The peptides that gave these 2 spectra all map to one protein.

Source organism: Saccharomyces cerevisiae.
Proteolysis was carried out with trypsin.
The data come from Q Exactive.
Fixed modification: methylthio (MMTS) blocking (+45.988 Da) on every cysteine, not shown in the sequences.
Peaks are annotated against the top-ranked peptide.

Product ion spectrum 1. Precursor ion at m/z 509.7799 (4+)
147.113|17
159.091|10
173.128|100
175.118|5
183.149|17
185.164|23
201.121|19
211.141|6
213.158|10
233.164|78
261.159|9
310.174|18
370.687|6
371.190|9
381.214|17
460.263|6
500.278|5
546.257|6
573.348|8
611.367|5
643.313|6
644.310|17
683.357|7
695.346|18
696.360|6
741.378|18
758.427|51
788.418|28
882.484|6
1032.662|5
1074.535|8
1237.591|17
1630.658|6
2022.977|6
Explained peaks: 147.113 = y1+, 159.091 = immonium W, 173.128 = a2+, 185.164 = internal VL-CO, 201.121 = b2+, 213.158 = internal VL, 233.164 = internal LF-CO, 261.159 = internal LF, 310.174 = y2+, 381.214 = y3+, 683.357 = y10++, 695.346 = y5+, 788.418 = y12++, 1074.535 = y8+, 1237.591 = y9+
ID: TVLFPIKYHEIWQAYK [firm]

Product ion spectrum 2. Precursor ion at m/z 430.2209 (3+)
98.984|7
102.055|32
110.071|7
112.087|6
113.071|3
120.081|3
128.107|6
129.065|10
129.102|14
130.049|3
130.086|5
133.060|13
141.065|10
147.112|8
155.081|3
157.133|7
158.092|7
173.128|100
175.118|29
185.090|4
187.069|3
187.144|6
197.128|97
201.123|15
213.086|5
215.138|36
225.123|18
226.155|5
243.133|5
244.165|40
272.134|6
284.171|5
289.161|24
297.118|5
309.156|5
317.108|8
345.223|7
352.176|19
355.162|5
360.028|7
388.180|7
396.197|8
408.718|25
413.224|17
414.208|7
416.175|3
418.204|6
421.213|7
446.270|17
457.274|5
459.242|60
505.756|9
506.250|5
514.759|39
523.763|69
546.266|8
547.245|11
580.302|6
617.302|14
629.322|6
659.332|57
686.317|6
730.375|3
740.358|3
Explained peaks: 102.055 = a1+, 112.087 = immonium R-NH3, 158.092 = y1-NH3+, 175.118 = y1+, 215.138 = a2+, 225.123 = b2-H2O+, 243.133 = b2+, 272.134 = y2-NH3+, 289.161 = y2+, 352.176 = y5++, 408.718 = y6++, 418.204 = y3+, 459.242 = y7++, 514.759 = y8-H2O++, 523.763 = y8++, 547.245 = y4+, 580.302 = y9++, 686.317 = y5-NH3+
ID: ELETLREENR [firm]

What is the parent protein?
Ribonucleoside-diphosphate reductase small chain 1 (RNR2, P09938).

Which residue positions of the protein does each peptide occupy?
ELETLREENR (29-38), TVLFPIKYHEIWQAYK (86-101).

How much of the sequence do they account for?
Of the 399 residues in the protein, the peptides cover 26, or 7%.